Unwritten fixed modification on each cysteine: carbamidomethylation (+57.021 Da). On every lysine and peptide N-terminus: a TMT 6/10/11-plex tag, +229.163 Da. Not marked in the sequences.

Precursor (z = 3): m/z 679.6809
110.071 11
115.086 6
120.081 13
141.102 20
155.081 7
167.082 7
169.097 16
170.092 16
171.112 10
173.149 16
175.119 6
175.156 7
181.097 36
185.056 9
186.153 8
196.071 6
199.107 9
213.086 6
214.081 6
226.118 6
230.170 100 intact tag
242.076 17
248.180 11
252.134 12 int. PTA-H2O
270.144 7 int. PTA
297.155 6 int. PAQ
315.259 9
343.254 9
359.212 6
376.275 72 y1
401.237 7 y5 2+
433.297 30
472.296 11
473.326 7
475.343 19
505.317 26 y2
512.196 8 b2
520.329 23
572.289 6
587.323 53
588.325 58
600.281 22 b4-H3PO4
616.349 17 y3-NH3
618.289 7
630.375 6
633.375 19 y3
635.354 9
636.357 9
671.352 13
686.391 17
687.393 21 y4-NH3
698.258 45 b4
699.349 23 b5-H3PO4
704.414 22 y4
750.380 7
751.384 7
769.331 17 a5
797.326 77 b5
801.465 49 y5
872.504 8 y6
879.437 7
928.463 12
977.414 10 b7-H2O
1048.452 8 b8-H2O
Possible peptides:
* S(ph)DGEVPTAVAPAQEK (0.99)
Calculated monoisotopic mass: 2036.0233 Da | Share of listed intensity explained: 50% | Protein: Treacle protein (TCOF1, Q13428) | Residues: 556-570 | Taxon: Homo sapiens | Measured neutral mass: 2036.021 Da | Specificity: one end was not made by the enzyme | Residues whose order the peaks leave open: S1-D2, G3-E4, P6-V9

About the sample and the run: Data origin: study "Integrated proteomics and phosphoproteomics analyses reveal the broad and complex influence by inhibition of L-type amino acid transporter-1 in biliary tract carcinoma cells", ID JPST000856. The sample was taken from Homo sapiens. Sample conditions: strain: HuCCT1; material: biliary tract cancer cells; extract: IMAC phosphopeptide enrichment. For digestion, trypsin was used. Analysis was carried out on Q Exactive.